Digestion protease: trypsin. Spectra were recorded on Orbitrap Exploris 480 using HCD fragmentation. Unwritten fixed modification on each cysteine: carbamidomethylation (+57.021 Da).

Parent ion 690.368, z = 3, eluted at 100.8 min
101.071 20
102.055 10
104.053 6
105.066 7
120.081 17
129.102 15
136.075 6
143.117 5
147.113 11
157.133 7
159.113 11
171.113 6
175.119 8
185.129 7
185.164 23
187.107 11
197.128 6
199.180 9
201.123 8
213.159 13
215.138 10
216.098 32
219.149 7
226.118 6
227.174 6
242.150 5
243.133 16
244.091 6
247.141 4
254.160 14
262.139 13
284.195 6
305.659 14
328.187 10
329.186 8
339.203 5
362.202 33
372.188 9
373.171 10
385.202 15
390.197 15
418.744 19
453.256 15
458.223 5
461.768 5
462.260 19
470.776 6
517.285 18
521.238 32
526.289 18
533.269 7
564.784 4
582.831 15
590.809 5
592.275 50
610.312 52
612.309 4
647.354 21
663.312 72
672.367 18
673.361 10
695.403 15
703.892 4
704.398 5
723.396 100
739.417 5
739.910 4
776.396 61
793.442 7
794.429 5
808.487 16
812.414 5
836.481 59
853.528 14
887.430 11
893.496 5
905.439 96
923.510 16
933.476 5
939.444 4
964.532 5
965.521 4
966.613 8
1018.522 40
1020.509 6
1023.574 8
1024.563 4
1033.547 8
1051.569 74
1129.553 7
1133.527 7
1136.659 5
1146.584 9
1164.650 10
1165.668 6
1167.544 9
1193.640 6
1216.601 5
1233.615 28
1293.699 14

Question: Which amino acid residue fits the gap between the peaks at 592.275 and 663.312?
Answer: The gap is 71.037, which matches alanine (A), residue mass 71.037.

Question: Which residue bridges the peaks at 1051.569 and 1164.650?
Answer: With a residue mass of 113.084, leucine or isoleucine (L/I) matches the gap of 113.081.

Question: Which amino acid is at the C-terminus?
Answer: Lysine (K).

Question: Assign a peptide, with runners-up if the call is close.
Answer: RPMPQLISQIELAAMQDK, probability 99%

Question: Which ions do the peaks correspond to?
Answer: 147.113 y1 | 262.139 y2 | 390.197 y3 | 521.238 y4 | 592.275 y5 | 663.312 y6 | 776.396 y7 | 905.439 y8 | 1018.522 y9 | 1146.584 y10 | 1233.615 y11 | 794.429 y14 2+ | 254.160 b2 | 385.202 b3 | 610.312 b5 | 305.659 b5 2+ | 723.396 b6 | 362.202 b6 2+ | 836.481 b7 | 418.744 b7 2+ | 923.510 b8 | 462.260 b8 2+ | 1051.569 b9 | 526.289 b9 2+ | 1164.650 b10 | 582.831 b10 2+ | 1293.699 b11 | 647.354 b11 2+ | 703.892 b12 2+ | 739.417 b13 2+ | 129.102 y1-H2O | 372.188 y3-H2O | 373.171 y3-NH3 | 887.430 y8-H2O | 1129.553 y10-NH3 | 564.784 y10-H2O 2+ | 453.256 b8-H2O 2+ | 517.285 b9-H2O 2+ | 695.403 a6 | 808.487 a7 | 1023.574 a9 | 1136.659 a10 | 157.133 int LA-CO | 185.129 int LA | 199.180 int LI-CO | 201.123 int IS | 215.138 int IE-CO | 216.098 int SQ | 226.118 int PQ | 227.174 int LI | 242.150 int QL | 243.133 int IE | 244.091 int QD | 339.203 int PQL | 458.223 int SQIE | 101.071 imm. Q | 102.055 imm. E | 104.053 imm. M | 704.398 b12 2+ isotope

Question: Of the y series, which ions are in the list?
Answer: y1, y2, y3, y4, y5, y6, y7, y8, y9, y10, y11 and y14.

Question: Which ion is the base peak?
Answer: Ion: b6. m/z: 723.396. Corresponds to the first 6 residues (RPMPQL), charge 1+.

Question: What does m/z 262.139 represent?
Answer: What appears at m/z 262.139 is y2, namely the last 2 residues (DK), charge 1+.